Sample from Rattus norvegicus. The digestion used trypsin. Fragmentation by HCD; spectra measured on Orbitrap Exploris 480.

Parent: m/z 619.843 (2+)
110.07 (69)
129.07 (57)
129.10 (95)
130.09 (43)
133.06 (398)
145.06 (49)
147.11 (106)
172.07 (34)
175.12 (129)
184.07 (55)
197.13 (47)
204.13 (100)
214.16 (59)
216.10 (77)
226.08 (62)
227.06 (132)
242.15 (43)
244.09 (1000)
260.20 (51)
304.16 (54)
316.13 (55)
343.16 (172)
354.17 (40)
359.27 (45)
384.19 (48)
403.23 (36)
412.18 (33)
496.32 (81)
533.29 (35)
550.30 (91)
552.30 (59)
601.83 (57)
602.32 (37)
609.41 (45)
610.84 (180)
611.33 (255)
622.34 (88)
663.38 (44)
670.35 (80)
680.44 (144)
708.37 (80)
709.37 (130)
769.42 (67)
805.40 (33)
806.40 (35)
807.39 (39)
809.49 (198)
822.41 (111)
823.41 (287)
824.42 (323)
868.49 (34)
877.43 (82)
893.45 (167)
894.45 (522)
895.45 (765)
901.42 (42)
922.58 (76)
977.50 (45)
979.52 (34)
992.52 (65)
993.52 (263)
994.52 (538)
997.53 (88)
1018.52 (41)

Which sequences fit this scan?
QLEVVHTLDGK
Estimated confidence: confident

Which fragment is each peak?
  110.07 Imm-H
  129.10 y1-H2O
  130.09 y1-NH3
  147.11 y1
  204.13 y2
  214.16 a2
  242.15 b2
  354.17 b3-NH3
  533.29 y5
  552.30 b5-NH3
  610.84 precursor-H2O^2
  611.33 precursor-NH3^2
  670.35 y6
  769.42 y7
  868.49 y8
  979.52 y9-H2O
  997.53 y9
  1018.52 b9-NH3
Likely co-fragmented peptide: DQVANSAFVER/2 at m/z 618.30, with y1 175.12, b2 244.09, y2 304.16, b3 343.16, y3 403.23, y4 550.30, y6 708.37, y7 822.41, y8 893.45, y9 992.52